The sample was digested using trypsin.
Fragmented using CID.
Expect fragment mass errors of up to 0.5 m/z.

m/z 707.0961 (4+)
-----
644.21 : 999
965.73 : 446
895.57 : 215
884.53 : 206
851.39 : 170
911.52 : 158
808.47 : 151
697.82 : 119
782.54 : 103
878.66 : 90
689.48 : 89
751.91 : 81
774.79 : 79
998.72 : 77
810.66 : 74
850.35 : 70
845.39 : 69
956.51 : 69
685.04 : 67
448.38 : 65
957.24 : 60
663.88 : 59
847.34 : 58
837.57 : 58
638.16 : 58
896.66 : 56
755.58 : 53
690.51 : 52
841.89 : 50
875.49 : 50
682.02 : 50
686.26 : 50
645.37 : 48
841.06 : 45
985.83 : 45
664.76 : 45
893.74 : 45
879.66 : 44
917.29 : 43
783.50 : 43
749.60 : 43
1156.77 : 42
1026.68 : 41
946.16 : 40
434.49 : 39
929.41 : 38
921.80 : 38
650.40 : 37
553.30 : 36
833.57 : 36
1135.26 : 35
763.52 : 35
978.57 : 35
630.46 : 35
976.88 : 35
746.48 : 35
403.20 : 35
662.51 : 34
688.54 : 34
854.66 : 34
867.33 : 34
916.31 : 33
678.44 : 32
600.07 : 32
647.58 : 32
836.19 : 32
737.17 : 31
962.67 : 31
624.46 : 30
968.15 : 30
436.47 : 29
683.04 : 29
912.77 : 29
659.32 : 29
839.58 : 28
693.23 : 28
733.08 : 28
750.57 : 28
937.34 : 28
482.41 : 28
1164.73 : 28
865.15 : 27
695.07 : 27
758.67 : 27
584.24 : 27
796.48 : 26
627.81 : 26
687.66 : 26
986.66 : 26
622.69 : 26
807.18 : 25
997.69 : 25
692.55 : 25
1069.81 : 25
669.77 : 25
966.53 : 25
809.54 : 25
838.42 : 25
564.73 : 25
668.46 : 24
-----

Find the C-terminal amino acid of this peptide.
That is arginine (R).

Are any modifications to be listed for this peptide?
Yes. Modification(s): carbamidomethylation on C19 and a heavy SILAC label on R25.

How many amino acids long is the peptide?
It has 25 residues.

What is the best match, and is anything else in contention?
SSVETLELTHLIVEEAYHC(cam)GASDVR(+10)
Certainty: 0.99

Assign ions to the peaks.
911.52 = y8, 751.91 = y13^2+, 851.39 = y22^3+, 884.53 = y23^3+ +V, 403.20 = b4, 878.66 = y23-H2O^3+, 808.47 = y14^2+ or y21^3+

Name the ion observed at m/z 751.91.
m/z 751.91 represents y13^2+, namely the last 13 residues (VEEAYHCGASDVR), charge 2+.

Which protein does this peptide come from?
Aminopeptidase PepS (pepS, A0A0H3K9D2), residues 35 to 59.

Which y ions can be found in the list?
y8, y13, y22 and y23.

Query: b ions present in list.
b4.